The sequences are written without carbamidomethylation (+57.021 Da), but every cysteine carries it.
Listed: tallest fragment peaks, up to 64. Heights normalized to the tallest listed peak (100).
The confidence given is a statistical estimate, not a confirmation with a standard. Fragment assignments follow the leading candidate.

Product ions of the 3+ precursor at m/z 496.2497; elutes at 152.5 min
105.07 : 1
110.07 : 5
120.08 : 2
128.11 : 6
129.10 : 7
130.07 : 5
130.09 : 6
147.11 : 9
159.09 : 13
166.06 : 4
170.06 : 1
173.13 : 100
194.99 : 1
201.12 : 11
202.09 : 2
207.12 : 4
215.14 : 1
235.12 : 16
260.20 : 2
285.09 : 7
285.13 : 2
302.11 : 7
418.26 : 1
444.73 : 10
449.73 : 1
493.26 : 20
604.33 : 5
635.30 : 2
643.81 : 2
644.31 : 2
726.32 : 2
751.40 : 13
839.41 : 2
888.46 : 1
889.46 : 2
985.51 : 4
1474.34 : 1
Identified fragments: 110.07 = imm(H); 120.08 = imm(F); 129.10 = y1-H2O+; 130.09 = y1-NH3+; 147.11 = y1+; 159.09 = imm(W); 173.13 = a2+; 201.12 = b2+; 207.12 = internal PH-CO; 235.12 = internal PH; 260.20 = y2+; 285.13 = internal HF; 302.11 = internal WD; 418.26 = y4+; 444.73 = y8++; 493.26 = y9++; 604.33 = y6+; 635.30 = y11-NH3++; 643.81 = y11++; 644.31 = y11++ isotope; 751.40 = y7+; 888.46 = y8+; 985.51 = y9+
Proposed peptides:
* SIWDPHFGESALK 0.99
Modified residues: none
Formula: C69H99N17O20
Calculated mass: 1485.7252 Da
Backbone bonds with an ion: 8 of 12
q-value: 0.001
Neutral mass: 1485.727 Da
Order not shown by the fragments: S1-I2, W3-D4, G8-E9, S10-A11

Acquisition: Conditions of this sample: organism: Thalassiosira pseudonana; strain: CCMP1335; material: whole cells; treatment: zinc added (no cobalt); time: log phase; medium: EDTA-buffered trace metal seawater medium. Enzymatic digestion was performed using trypsin. The mass spectrometer was Q Exactive.